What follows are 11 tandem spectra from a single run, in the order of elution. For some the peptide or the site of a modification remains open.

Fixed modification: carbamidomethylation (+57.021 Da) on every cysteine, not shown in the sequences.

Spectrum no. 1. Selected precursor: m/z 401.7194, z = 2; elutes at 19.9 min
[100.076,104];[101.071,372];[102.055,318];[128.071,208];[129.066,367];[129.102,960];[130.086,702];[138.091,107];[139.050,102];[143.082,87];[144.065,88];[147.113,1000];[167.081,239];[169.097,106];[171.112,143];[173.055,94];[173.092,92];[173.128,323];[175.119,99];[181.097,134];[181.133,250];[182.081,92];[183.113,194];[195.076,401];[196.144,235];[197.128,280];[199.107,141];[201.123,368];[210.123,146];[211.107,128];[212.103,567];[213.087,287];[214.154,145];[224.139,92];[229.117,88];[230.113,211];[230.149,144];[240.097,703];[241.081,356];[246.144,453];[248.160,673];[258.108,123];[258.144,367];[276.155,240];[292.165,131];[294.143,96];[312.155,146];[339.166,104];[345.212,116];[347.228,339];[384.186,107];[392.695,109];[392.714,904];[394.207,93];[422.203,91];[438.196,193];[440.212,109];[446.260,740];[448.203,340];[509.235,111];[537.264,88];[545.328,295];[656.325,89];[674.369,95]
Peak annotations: 147.113 [y1+ +K], 446.260 [y4+ +DAI], 545.328 [y5+ +V], 674.369 [y6+ +E], 258.108 [b2+ +QE], 656.325 [b6+], 129.102 [y1-H2O+], 130.086 [y1-NH3+], 240.097 [b2-H2O+], 241.081 [b2-NH3+], 339.166 [b3-H2O+], 101.071 [a1+], 230.113 [a2+], 392.714 [p-H2O++], 102.055 [immonium E]
Proposed sequence: QEVDAIK
Estimated confidence: possible
Competing matches: EQVELGK (unlikely)
The fragments do not clearly separate these candidates.

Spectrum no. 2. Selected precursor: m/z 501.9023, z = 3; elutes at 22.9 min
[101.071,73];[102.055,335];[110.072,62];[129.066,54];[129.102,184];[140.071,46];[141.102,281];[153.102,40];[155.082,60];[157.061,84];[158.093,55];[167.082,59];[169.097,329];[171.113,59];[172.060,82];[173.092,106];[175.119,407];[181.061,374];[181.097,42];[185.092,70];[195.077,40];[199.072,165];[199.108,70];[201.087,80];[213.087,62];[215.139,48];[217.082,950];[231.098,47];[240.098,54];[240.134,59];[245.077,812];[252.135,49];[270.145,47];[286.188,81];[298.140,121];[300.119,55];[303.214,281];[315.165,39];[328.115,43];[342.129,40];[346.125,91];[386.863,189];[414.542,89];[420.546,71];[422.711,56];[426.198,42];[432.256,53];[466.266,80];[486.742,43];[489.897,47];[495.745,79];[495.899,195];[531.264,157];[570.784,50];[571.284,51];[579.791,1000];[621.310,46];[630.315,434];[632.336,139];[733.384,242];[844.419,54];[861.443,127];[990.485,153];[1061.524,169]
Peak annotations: no ion series assigned
Proposed sequence: none found

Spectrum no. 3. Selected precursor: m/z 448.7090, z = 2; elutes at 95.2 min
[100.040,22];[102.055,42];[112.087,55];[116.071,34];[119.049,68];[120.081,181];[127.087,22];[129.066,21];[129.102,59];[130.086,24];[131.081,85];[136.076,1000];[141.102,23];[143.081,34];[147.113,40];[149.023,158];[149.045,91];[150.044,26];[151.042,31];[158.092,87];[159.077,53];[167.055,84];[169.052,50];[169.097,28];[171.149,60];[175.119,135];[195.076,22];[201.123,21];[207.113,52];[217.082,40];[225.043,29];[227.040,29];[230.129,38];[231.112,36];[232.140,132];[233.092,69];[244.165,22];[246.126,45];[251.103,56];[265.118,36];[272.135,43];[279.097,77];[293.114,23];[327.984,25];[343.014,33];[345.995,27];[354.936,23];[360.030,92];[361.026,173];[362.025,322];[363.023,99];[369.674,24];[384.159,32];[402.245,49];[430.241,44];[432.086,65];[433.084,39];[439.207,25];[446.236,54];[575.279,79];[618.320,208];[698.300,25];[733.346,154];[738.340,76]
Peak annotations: 175.119 [y1+ +R], 402.245 [y3+ +LN], 618.320 [y5+ +SE], 733.346 [y6+ +D], 279.097 [b2+ +YD], 158.092 [y1-NH3+], 272.135 [y2-NH3+], 251.103 [a2+], 102.055 [immonium E], 112.087 [immonium R-NH3], 136.076 [immonium Y]
Proposed sequence: YDSELNR
Estimated confidence: unlikely

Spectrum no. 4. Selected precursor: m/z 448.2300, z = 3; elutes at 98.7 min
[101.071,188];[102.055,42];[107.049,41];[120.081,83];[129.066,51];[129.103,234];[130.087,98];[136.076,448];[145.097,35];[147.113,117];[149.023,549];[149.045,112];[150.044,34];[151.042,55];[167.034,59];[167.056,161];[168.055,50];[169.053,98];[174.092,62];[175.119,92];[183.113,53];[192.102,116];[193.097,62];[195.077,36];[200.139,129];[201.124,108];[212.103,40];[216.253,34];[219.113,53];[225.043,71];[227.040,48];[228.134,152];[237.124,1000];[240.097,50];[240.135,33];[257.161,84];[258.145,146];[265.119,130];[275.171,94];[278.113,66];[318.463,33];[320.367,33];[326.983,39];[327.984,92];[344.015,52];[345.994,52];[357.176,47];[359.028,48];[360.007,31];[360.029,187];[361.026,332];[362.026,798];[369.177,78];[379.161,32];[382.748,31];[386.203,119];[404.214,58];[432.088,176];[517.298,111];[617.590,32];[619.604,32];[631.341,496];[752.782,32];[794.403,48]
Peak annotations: no ion series assigned
Proposed sequence: not identified
Part of the spectrum fits: TYNLEQK, 2+, precursor 448.23. Ions: 147.113 [y1+], 265.119 [b2+], 275.171 [y2+], 379.161 [b3+], 404.214 [y3+], 517.298 [y4+], 631.341 [y5+], 794.403 [y6+]

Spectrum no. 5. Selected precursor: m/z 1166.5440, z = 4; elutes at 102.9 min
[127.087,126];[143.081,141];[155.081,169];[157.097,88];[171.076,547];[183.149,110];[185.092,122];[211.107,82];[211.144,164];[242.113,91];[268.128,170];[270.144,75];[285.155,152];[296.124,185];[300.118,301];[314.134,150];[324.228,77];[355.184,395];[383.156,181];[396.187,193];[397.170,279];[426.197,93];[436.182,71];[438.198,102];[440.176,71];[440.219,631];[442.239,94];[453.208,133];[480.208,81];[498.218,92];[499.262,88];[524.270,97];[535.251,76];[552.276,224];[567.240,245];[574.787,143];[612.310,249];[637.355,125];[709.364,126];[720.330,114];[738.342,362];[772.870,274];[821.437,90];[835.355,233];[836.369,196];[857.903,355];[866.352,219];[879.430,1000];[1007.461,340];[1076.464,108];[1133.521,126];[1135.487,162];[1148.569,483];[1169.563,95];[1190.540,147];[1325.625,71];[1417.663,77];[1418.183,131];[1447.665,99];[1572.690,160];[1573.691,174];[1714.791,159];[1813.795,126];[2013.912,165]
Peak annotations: no ion series assigned
Proposed sequence: unknown

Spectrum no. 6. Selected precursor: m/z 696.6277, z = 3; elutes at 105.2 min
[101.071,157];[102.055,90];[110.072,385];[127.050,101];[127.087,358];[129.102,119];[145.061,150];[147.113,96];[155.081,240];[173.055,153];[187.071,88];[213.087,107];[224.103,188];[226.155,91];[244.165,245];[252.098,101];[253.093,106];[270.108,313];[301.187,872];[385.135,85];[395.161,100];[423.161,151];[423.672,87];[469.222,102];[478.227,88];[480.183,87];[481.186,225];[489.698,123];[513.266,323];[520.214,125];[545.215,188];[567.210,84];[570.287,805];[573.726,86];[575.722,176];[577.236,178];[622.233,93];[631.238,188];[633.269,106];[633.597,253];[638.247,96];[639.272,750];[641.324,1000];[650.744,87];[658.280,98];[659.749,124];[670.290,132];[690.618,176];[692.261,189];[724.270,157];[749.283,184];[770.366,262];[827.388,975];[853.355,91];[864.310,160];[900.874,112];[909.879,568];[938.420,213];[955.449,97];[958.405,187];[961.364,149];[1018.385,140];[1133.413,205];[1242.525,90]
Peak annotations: no ion series assigned
Proposed sequence: unassigned

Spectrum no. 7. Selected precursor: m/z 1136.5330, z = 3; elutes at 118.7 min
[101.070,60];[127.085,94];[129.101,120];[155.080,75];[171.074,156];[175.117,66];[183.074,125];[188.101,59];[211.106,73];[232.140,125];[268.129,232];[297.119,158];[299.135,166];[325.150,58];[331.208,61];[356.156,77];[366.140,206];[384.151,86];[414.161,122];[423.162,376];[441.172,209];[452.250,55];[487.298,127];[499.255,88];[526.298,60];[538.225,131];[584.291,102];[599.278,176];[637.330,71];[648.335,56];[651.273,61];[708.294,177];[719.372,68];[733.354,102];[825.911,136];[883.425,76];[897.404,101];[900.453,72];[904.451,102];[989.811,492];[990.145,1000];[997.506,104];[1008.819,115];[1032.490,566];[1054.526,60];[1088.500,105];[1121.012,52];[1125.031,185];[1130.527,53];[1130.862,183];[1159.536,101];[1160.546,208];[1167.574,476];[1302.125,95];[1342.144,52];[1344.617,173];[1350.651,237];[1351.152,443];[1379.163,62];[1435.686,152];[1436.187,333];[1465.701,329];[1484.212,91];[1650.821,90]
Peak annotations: no ion series assigned
Proposed sequence: no reliable match

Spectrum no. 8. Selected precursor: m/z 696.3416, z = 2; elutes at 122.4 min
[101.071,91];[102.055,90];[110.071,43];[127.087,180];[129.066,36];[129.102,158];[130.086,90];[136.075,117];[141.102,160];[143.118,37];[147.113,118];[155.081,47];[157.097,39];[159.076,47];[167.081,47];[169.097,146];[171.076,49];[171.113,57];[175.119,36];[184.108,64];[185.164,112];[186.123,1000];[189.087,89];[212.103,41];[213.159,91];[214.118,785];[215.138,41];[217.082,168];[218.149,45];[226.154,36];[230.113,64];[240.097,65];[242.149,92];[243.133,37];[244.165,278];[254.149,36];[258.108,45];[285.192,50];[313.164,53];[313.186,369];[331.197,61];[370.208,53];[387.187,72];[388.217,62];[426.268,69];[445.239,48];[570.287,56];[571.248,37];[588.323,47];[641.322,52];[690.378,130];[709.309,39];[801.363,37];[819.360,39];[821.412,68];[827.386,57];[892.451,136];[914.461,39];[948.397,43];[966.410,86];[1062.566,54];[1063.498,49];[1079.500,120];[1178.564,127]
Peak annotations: no ion series assigned
Proposed sequence: no peptide assigned

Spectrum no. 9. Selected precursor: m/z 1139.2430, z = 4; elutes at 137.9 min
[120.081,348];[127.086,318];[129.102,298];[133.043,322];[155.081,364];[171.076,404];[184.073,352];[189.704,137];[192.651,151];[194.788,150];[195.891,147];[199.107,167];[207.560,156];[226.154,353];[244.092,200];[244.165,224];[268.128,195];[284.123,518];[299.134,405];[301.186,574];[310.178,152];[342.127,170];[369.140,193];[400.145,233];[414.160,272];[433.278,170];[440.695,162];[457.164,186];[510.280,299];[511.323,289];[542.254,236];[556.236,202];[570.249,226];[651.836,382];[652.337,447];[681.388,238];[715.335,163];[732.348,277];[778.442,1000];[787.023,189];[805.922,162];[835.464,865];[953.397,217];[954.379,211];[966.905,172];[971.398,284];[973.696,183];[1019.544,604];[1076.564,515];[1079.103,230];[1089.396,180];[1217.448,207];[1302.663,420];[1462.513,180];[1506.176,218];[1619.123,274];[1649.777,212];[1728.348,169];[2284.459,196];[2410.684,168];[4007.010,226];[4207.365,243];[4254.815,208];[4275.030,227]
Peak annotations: no ion series assigned
Proposed sequence: unknown

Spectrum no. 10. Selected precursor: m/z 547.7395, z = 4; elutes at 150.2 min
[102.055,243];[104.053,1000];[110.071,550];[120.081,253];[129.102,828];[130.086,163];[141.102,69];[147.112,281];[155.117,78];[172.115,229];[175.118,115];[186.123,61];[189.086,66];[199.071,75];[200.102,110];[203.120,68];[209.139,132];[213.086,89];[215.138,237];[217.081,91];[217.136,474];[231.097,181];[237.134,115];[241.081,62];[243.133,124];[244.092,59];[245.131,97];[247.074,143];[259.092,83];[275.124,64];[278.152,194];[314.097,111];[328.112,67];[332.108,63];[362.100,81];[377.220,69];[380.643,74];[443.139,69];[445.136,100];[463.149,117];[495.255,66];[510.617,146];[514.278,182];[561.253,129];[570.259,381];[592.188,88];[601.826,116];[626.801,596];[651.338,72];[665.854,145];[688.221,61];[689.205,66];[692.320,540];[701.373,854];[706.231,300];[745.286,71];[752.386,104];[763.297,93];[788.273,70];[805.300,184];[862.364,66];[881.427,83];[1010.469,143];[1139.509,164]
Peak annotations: 147.112 [y1+ +K], 278.152 [y2+ +M], 377.220 [y3+ +V], 514.278 [y4+ +H], 651.338 [y5+ +H], 752.386 [y6+ +T], 881.427 [y7+ +E], 1010.469 [y8+ +E], 1139.509 [y9+ +E], 570.259 [y9++], 626.801 [y10++ +I], 692.320 [y11++ +M], 247.074 [b2+ +MD], 362.100 [b3+ +D], 463.149 [b4+ +T], 592.188 [b5+ +E], 706.231 [b6+ +N], 805.300 [b7+ +V], 129.102 [y1-H2O+], 130.086 [y1-NH3+], 561.253 [y9-H2O++], 445.136 [b4-H2O+], 688.221 [b6-H2O+], 689.205 [b6-NH3+], 788.273 [b7-NH3+], 189.086 [int(DT-CO)], 199.071 [int(DT-H2O)], 209.139 [int(HV-CO)], 213.086 [int(TE-H2O)], 215.138 [int(IE-CO)], 217.081 [int(DT)], 217.136 [int(MI-CO)], 231.097 [int(TE)], 237.134 [int(HV)], 241.081 [int(EE-H2O)], 243.133 [int(IE)], 244.092 [int(EN)], 245.131 [int(MI)], 259.092 [int(EE)], 275.124 [int(HH)], 314.097 [int(DDT-H2O)], 332.108 [int(DDT)], 102.055 [immonium E], 104.053 [immonium M], 110.071 [immonium H]
Proposed sequence: MDDTENVMIEEETHHVMK
Estimated confidence: confident
Modified residues: none
Formula: C89H142N24O34S3
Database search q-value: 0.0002
Residues the ladder does not order: M1-D2

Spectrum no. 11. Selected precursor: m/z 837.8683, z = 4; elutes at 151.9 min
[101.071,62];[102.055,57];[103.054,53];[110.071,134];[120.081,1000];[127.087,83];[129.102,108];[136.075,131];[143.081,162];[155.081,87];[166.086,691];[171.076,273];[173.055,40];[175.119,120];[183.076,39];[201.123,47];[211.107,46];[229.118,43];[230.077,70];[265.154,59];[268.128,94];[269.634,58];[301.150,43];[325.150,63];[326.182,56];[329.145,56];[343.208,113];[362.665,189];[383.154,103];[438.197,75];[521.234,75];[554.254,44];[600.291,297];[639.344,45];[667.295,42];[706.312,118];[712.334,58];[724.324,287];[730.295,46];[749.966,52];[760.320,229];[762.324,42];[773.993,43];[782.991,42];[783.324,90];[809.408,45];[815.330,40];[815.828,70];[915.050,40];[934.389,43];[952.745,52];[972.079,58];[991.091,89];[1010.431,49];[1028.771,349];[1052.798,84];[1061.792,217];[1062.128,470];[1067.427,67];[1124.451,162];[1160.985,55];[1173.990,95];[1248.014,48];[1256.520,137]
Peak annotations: no ion series assigned
Proposed sequence: no confident match

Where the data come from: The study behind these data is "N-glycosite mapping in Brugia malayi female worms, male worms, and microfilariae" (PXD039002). Derived from Brugia malayi. The digest was prepared with trypsin. The mass spectrometer was Q Exactive.